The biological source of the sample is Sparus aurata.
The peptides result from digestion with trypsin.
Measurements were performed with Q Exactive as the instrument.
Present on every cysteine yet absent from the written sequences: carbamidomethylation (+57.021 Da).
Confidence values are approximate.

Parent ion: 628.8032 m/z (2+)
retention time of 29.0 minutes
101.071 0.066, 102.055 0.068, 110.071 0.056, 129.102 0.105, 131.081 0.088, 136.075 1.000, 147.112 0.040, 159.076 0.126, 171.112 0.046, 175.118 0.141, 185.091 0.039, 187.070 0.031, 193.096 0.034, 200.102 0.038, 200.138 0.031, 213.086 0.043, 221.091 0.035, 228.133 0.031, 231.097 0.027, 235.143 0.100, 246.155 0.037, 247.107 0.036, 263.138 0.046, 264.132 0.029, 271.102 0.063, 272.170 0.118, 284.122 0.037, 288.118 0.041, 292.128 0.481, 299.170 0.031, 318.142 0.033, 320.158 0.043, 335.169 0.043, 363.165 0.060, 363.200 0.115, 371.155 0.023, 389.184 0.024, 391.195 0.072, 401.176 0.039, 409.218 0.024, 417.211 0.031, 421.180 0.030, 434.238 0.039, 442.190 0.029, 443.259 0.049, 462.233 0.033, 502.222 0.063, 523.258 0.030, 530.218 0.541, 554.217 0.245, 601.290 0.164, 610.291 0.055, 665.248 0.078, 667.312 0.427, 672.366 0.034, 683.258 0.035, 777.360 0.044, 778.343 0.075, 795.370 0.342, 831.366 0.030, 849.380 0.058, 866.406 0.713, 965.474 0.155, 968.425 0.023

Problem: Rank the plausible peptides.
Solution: AGYVAQGSNYAR
ID confidence: near certain, 99%

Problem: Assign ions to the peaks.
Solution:
a2 101.071
Imm-Y 136.075
int. VA 171.112
y1 175.118
int. GY-CO 193.096
int. AQ 200.102
int. GY 221.091
int. YV-CO 235.143
y2 246.155
int. YV 263.138
a3 264.132
b3 292.128
int. VAQ 299.170
int. GYV 320.158
a4 363.200
y7-H2O++ 389.184
b4 391.195
y3 409.218
a5 434.238
b5 462.233
y4 523.258
y5 610.291
y6 667.312
y7-H2O 777.360
y7-NH3 778.343
y7 795.370
b9-NH3 831.366
y8-NH3 849.380
y8 866.406
y9 965.474

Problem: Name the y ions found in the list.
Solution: y1, y2, y3, y4, y5, y6, y7, y8 and y9.

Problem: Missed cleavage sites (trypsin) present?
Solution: Missed cleavages: none.

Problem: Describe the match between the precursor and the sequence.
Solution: With a calculated m/z of 628.8046, the error comes to -2.1 ppm.